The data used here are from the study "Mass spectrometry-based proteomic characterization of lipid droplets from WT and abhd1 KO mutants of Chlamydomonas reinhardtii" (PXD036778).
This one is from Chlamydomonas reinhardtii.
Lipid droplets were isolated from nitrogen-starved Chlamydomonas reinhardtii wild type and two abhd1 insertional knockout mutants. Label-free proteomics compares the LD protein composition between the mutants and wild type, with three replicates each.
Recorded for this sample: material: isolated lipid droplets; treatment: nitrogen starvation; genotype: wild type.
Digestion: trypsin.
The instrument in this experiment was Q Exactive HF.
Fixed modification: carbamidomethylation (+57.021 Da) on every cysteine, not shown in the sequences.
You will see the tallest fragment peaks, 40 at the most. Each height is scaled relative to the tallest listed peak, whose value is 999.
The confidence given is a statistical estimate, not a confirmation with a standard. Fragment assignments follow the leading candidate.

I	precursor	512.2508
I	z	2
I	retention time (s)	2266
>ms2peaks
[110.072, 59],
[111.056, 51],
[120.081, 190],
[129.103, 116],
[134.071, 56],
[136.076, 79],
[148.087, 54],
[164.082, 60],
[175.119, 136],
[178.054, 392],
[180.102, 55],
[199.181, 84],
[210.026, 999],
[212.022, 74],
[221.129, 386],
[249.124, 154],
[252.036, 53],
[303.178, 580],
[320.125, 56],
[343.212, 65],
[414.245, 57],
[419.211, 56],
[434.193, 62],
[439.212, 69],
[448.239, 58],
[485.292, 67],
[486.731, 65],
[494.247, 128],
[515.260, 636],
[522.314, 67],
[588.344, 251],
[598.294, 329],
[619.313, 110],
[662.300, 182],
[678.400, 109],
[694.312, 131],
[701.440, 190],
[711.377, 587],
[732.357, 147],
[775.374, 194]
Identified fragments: 175.12 y(1) +R, 303.18 y(2) +Q, 515.26 y(4) +PD, 662.30 y(5) +M[Oxidation], 775.37 y(6) +I, 249.12 b(2) +TF, 598.29 y(5)-64, 711.38 y(6)-64, 221.13 a(2), 120.08 immonium F
Best hit: TFIM[Oxidation]PDQR
Assignment confidence: confident, 99%
Formula: C44H70N12O14S
Precursor error: +1.5 ppm
Share of listed intensity explained: 47%
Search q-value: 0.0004
Protein match: amidophosphoribosyltransferase (CHLRE_05g234638v5, A0A2K3DSL4)
Position in protein: 423-430
Species: Chlamydomonas reinhardtii
Precursor neutral mass: 1022.487 Da
Stretches of unproven order: T1-F2, P5-D6